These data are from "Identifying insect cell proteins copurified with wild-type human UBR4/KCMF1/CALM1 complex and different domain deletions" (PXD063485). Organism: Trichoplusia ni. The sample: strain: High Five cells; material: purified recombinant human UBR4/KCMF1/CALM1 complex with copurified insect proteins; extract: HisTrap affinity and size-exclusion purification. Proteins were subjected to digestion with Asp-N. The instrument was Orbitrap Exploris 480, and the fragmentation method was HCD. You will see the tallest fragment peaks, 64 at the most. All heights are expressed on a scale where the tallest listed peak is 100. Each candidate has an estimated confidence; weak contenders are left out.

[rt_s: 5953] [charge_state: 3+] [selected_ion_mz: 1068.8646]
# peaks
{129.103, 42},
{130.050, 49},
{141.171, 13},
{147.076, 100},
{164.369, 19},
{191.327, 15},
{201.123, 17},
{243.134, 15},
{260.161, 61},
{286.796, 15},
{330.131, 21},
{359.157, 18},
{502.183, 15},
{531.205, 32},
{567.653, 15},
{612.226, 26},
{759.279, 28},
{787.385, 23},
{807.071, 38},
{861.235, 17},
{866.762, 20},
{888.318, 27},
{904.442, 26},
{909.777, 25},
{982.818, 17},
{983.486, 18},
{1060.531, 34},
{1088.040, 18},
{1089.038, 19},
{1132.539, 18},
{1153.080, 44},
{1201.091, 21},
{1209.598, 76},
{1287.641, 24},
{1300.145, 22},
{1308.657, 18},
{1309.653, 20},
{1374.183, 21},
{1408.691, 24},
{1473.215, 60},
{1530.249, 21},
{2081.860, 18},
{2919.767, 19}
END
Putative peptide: DKDGDGTITTKELGTVMRSLGQNPTEAELQ
How sure: very likely, 90%
PTMs: none
Calculated monoisotopic mass: 3203.5616 Da
Precursor mass error: +3.2 ppm
Protein: Calmodulin isoform X1 (LOC113505800, A0A7E5WVW2)
Order taken from the database: D1-D3, G4-D5, G6-N23, P24-T25, E26-A27
Labelled peaks: 130.05 y(1)-NH3, 147.08 y(1), 201.12 int TV, 243.13 y(2)-NH3, 260.16 y(2), 330.13 int EAE, 359.16 b(3), 531.21 b(5), 787.39 y(7), 1201.09 b(23)-NH3²⁺, 1209.60 b(23)²⁺, 1300.15 b(25)-NH3²⁺, 1308.66 b(25)²⁺, 1408.69 b(27)²⁺, 1473.22 b(28)²⁺